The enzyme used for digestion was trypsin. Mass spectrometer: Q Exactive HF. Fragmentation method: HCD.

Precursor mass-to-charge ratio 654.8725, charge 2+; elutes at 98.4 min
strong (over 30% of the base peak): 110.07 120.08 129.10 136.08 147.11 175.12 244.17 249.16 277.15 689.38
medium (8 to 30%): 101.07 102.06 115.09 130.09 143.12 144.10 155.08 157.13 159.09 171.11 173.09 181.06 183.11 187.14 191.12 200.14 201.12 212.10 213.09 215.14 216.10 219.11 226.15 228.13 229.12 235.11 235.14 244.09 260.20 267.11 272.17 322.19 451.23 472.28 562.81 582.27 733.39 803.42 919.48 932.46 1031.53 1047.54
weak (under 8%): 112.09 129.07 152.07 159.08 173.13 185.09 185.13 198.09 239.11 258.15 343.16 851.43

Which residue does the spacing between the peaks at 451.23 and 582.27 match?
They sit 131.04 apart, and that matches methionine (M) (residue mass 131.04).

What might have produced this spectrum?
ALHEMIGVTLPK 0.99

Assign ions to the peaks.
{"imm. E": 102.06, "imm. H": 110.07, "y1-H2O": 129.10, "y1-NH3": 130.09, "y1": 147.11, "a2": 157.13, "b2": 185.13, "y2-H2O": 226.15, "y2": 244.17, "internal-GVT": 258.15, "b3": 322.19, "b4": 451.23, "y10^2": 562.81, "b5": 582.27}

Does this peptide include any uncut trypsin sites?
There are none.